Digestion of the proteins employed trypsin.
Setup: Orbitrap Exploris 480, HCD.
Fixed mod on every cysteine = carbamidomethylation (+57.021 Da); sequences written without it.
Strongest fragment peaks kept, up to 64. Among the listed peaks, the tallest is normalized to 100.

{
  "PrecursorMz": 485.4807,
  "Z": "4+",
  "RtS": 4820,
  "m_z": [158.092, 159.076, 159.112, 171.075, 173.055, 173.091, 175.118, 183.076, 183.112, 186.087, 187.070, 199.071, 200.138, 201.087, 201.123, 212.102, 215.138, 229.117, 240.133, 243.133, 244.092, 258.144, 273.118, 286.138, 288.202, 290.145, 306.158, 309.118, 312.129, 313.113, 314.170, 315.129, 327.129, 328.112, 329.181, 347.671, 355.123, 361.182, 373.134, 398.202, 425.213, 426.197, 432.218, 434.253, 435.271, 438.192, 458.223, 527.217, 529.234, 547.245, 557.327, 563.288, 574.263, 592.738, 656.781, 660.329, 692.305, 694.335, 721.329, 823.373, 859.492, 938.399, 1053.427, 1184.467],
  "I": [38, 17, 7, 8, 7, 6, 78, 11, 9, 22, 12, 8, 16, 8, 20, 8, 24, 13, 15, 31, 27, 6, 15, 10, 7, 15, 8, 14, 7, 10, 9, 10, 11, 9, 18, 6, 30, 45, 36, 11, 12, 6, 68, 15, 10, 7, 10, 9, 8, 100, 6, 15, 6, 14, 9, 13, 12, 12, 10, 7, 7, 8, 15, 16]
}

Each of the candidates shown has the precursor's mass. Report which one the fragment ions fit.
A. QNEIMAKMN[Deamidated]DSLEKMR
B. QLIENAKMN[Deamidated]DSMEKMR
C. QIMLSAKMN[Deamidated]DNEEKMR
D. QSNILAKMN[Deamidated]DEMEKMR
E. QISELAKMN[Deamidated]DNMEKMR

The answer is D. Looking at matched b and y ions, we get 4 for A, 6 for B, 4 for C, 15 for D and 8 for E.

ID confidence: very strong
Peak labels: y1-NH3 at 158.09, y1 at 175.12, b2-NH3 at 199.07, y2 at 306.16, b3-H2O at 312.13, b3-NH3 at 313.11, y5 2+ at 347.67, b4-H2O at 425.21, b4-NH3 at 426.20, y3 at 434.25, y10 3+ at 438.19, y8 2+ at 527.22, y4 at 563.29, y9 2+ at 592.74, y10 2+ at 656.78, y11 2+ at 692.31, y5 at 694.34, y6 at 823.37, y7 at 938.40, y8 at 1053.43, y9 at 1184.47